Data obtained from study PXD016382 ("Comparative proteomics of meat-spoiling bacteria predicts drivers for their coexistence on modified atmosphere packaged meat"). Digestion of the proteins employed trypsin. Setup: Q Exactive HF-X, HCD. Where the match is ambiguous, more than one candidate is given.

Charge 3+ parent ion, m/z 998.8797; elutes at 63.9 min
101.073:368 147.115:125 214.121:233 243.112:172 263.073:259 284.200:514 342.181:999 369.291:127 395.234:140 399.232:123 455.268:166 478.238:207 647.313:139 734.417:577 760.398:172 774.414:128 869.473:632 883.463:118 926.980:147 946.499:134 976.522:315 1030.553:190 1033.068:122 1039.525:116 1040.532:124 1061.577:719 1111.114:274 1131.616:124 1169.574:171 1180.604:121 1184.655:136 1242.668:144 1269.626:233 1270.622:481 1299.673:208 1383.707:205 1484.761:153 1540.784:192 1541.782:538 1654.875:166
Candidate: LGIIDDFVGIVDPATLSHGKPDPEIFTK (0.90)
Modified residues: none
Molecular formula: C138H216N32O42
Error: +14.1 ppm
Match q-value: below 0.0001
Neutral mass: 2993.617 Da
Labelled peaks: 147.115 = y(1), 395.234 = y(3), 734.417 = y(6), 946.499 = y(8), 1131.616 = y(10), 869.473 = y(16)(2+), 926.980 = y(17)(2+), 976.522 = y(18)(2+), 1033.068 = y(19)(2+), 1061.577 = y(20)(2+), 1111.114 = y(21)(2+), 1184.655 = y(22)(2+), 1299.673 = y(24)(2+), 284.200 = b(3), 774.414 = b(7), 399.232 = int(GIID)
Likely also present: VNQIGTLTETFEAIEMAK [z=2] - 214.121 = b(2), 342.181 = b(3), 455.268 = b(4), 478.238 = y(4), 1039.525 = y(9), 1269.626 = y(11), 1540.784 = y(14)